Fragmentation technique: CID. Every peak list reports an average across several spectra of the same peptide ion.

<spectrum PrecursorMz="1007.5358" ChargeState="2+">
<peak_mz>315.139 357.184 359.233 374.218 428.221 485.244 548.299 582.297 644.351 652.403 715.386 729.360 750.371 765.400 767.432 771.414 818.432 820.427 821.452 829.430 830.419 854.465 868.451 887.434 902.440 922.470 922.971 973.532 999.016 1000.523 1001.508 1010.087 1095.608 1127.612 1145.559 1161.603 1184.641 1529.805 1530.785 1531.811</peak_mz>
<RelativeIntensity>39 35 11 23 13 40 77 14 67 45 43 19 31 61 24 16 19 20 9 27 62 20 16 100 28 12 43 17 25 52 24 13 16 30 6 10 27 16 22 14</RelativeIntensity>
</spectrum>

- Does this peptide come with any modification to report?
  No modifications to list.

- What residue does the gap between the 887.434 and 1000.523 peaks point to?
  Gap 113.089: leucine or isoleucine (L/I), residue mass 113.084.

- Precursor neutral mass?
  2013.057 Da, found by subtracting 1.00728 from the m/z and multiplying the difference by 2.

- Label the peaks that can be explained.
  644.351  y6
715.386  y7
887.434  y9
1000.523  y10
1529.805  y15
765.400  y15 2+
829.430  y16 2+
922.470  y17 2+
357.184  b3
485.244  b4
582.297  b5
729.360  b6
830.419  b7
1127.612  b10
1184.641  b11
1095.608  y11-H2O
548.299  y11-H2O 2+
820.427  y16-H2O 2+
999.016  precursor-NH3 2+
315.139  int(WQ)
428.221  int(LWQ)
1530.785  y15 M+1
1531.811  y15 M+2

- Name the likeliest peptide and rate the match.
  GLWQPFTALLGDAPSVDVK
Est. probability: 0.99
Close rivals: -

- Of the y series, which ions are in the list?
  y6, y7, y9, y10, y15, y16 and y17.

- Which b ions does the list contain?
  b3, b4, b5, b6, b7, b10 and b11.

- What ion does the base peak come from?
  mz=887.434; ion=y9; description=the last 9 residues (GDAPSVDVK), charge 1+

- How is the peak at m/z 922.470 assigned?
  The signal at m/z 922.470 is annotated y17 2+: the last 17 residues (WQPFTALLGDAPSVDVK), charge 2+.